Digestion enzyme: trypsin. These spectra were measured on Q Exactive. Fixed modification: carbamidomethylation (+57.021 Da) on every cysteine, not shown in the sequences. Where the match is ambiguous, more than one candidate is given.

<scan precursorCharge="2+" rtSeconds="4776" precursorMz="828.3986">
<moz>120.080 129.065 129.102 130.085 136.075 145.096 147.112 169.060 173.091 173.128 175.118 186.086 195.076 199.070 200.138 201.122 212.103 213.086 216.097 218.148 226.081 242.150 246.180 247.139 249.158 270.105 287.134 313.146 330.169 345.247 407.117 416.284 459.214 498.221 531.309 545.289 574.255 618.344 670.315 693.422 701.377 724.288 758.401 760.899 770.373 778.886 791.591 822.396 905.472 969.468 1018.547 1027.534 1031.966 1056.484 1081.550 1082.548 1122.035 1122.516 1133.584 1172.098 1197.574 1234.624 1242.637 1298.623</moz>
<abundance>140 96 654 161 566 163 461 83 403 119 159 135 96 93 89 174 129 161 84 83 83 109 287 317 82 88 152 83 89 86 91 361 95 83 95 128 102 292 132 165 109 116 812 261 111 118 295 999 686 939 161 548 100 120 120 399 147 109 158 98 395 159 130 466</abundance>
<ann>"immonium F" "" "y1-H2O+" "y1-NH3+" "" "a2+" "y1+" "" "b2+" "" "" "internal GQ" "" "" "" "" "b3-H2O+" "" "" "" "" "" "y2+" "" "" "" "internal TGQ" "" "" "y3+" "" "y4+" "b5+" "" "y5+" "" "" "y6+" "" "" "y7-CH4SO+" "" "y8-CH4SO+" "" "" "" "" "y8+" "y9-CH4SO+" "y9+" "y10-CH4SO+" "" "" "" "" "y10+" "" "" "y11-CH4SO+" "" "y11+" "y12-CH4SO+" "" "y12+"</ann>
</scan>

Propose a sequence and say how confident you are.
ATGQTDLFGM(ox)SDAVVK [high, 99%]

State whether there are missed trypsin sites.
None present.

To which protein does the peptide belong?
Coatomer subunit alpha (MEDL_15954, A0A8S3R8A1), residues 238 to 253 (shared; other genes: 1).

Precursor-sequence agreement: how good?
The computed m/z is 828.4009; the error is therefore -2.8 ppm.